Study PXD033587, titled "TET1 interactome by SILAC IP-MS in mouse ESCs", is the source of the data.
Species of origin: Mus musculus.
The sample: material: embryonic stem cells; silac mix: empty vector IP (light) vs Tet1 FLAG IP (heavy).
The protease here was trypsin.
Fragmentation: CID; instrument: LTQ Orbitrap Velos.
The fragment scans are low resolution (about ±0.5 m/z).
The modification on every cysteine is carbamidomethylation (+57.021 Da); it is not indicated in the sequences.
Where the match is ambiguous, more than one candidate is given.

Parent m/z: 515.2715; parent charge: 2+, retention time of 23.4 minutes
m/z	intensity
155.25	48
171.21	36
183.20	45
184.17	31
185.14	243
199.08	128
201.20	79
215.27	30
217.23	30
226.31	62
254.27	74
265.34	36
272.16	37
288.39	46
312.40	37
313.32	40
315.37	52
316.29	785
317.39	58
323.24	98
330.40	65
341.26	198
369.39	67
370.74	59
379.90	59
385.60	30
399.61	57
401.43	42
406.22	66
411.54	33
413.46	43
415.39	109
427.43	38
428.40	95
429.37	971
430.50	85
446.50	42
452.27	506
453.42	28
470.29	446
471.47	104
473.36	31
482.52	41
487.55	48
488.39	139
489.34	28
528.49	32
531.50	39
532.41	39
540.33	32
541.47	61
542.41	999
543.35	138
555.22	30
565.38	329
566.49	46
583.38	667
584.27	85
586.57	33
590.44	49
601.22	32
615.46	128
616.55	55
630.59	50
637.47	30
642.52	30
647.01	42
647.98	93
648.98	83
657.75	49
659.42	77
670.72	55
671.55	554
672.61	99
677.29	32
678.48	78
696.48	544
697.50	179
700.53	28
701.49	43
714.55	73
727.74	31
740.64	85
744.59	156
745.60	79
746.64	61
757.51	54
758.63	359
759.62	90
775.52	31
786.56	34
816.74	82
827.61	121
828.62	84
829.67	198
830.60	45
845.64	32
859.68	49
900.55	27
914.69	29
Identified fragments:
185.14	y1
316.29	y2
429.37	y3
542.41	y4
671.55	y5
758.63	y6
829.67	y7
415.39	y7(2+)
900.55	y8
201.20	b2
272.16	b3
488.39	b5
714.55	b7
845.64	b8
183.20	b2-H2O
254.27	b3-H2O
341.26	b4-H2O
470.29	b5-H2O
583.38	b6-H2O
696.48	b7-H2O
827.61	b8-H2O
430.50	y3 iso1
471.47	b5-H2O iso1
489.34	b5 iso1
543.35	y4 iso1
584.27	b6-H2O iso1
672.61	y5 iso1
697.50	b7-H2O iso1
759.62	y6 iso1
830.60	y7 iso1
Leading candidate: EAASELLMR(+10)
Posterior probability: 99%
PTMs: a heavy SILAC label on R9 | Theoretical neutral mass: 1028.5200 Da | Error: +8.2 ppm | Intensity explained: 63% | Backbone bonds with an ion: 8 of 8 | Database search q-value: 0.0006 | Neutral mass: 1028.528 Da | Order not fixed by the main ion series: none